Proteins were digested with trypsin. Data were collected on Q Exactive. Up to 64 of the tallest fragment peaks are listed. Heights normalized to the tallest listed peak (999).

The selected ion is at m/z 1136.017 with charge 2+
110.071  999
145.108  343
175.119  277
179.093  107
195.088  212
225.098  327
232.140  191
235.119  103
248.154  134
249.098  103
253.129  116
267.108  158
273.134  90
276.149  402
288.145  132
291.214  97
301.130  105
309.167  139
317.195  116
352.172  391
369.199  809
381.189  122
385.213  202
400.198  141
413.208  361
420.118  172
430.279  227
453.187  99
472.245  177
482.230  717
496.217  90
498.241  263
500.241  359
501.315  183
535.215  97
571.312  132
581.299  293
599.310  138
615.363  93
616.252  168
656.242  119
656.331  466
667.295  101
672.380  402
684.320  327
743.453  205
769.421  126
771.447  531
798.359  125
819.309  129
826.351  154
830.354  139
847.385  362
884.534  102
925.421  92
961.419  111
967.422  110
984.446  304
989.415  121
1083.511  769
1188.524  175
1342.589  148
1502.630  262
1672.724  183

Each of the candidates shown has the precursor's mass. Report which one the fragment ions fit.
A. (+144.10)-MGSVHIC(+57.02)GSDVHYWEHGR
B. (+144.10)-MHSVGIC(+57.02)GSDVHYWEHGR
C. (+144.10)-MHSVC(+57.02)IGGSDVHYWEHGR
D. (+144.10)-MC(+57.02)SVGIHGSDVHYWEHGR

(+144.10)-MHSVGIC(+57.02)GSDVHYWEHGR, listed as B. The number of matched b and y ions is 14 for A, 18 for B, 15 for C and 11 for D.

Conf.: confident, 99%
Assignments: 175.12 = y1; 232.14 = y2; 369.20 = y3; 498.24 = y4; 684.32 = y5; 847.39 = y6; 984.45 = y7; 1083.51 = y8; 1342.59 = y11; 1502.63 = y12; 1672.72 = y14; 276.15 = b1; 413.21 = b2; 500.24 = b3; 599.31 = b4; 656.33 = b5; 769.42 = b6; 1188.52 = b10; 352.17 = y3-NH3; 667.30 = y5-NH3; 830.35 = y6-NH3; 967.42 = y7-NH3; 482.23 = b3-H2O; 581.30 = b4-H2O; 248.15 = a1; 385.21 = a2; 472.25 = a3; 571.31 = a4; 195.09 = internal HG; 225.10 = internal HS; 249.10 = internal EH-H2O; 267.11 = internal EH; 273.13 = internal HY-CO; 301.13 = internal HY; 381.19 = internal HSVG; 400.20 = internal VHY; 420.12 = internal C(+57.02)GSD; 453.19 = internal WEH; 616.25 = internal HYWE; 110.07 = imm H; 145.11 = tag ion